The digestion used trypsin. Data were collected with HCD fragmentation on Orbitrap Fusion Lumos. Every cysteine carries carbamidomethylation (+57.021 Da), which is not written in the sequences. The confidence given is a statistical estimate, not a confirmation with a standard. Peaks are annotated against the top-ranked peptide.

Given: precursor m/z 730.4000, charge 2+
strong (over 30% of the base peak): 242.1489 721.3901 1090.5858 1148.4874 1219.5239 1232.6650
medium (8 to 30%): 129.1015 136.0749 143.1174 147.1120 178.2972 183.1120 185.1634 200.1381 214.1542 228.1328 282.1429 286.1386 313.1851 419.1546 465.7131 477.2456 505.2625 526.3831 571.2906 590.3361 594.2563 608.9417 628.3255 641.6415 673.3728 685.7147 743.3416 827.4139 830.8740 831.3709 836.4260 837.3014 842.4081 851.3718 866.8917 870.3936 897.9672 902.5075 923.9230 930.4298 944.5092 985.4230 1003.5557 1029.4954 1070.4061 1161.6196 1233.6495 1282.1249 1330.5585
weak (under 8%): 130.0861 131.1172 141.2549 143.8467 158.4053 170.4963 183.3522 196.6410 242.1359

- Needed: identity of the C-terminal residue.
  The residue is lysine (K).

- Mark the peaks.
  147.1120 y1+ | 477.2456 y4+ | 902.5075 y8+ | 1003.5557 y9+ | 1090.5858 y10+ | 1161.6196 y11+ | 1232.6650 y12+ | 228.1328 b2+ | 129.1015 y1-H2O+ | 130.0861 y1-NH3+ | 282.1429 b3-NH3+ | 200.1381 a2+ | 721.3901 parent-H2O++ | 242.1489 int(VAA) | 313.1851 int(AQL)

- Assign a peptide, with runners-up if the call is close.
    QVAASTAQLLVACK - near certain

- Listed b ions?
  b2.

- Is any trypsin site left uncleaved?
  No missed sites.